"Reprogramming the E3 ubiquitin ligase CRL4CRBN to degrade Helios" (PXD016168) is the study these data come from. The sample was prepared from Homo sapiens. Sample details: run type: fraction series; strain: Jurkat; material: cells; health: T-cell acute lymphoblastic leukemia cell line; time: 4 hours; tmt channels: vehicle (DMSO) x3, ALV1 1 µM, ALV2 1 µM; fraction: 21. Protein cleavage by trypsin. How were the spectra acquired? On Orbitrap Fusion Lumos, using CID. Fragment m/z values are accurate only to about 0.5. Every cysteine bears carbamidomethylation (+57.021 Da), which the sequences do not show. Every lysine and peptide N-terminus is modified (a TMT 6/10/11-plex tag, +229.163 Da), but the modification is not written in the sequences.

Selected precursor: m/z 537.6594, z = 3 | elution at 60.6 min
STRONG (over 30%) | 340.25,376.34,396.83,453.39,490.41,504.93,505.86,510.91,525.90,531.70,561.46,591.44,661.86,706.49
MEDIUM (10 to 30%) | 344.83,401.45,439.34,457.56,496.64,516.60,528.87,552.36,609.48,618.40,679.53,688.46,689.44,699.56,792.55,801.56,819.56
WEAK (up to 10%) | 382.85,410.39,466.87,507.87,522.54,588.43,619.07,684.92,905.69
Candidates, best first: {"HQALLLDTNK": "almost certain"}
Precursor error: +0.4 ppm
Matched intensity: 68%
Source protein: Centromere protein F (CENPF, P49454)
Protein positions: 2710-2719
Measured neutral mass: 1609.956 Da
What each peak is: 340.25 (b4++) | 376.34 (y1) | 396.83 (b5++) | 401.45 (y5-H2O++) | 410.39 (y5++) | 453.39 (b6++) | 466.87 (y6++) | 490.41 (y2) | 510.91 (b7++) | 531.70 (precursor-H2O+++) | 552.36 (b8-H2O++) | 561.46 (b8++) | 591.44 (y3) | 609.48 (b9-H2O++) | 618.40 (b9++) | 679.53 (b4) | 688.46 (y4-H2O) | 706.49 (y4) | 792.55 (b5) | 801.56 (y5-H2O) | 819.56 (y5) | 905.69 (b6)